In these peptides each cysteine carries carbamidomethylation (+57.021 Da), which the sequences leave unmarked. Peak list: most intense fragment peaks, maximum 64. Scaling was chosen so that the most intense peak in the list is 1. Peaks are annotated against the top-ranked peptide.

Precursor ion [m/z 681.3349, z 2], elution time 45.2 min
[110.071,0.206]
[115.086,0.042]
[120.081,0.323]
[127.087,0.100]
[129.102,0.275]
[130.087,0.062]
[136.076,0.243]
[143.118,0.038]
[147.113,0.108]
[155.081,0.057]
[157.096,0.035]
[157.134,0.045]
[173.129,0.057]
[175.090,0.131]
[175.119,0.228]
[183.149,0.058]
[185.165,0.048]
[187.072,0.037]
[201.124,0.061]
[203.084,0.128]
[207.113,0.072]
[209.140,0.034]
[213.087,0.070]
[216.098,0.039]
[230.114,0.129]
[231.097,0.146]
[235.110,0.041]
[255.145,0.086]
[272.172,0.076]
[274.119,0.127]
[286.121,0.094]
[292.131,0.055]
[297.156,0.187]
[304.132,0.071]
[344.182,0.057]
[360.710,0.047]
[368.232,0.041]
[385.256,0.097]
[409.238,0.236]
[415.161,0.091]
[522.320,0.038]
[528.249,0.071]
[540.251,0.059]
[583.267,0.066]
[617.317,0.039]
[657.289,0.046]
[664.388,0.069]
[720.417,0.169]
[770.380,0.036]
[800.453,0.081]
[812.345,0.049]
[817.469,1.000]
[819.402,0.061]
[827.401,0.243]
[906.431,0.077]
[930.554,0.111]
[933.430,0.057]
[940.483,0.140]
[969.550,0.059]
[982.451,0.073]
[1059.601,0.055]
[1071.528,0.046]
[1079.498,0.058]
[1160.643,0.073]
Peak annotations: imm(F) at 120.081 | a2 at 129.102 | y1 at 175.119 | imm(H) at 110.071 | y7 at 906.431 | y4 at 583.267 | y6 at 819.402 | b2 at 157.096
Matches:
* VGADLSHVFCTR | 0.90
Elemental formula: C58H92N18O18S | Calculated mass: 1360.6558 Da | Precursor mass error: -0.4 ppm | Cleavages seen: 5 of 11
Another precursor seems to contribute: GSFMLGLETHDR/2 at m/z 681.83, with b3 at 292.131 | y6 at 770.380 | y7 at 827.401 | y8 at 940.483 | y9 at 1071.528

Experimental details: Source species: Oryctolagus cuniculus. Sample details: material: brain-derived extracellular vesicles. Enzymatic digestion was performed using trypsin. Spectrometer: Orbitrap Exploris 240.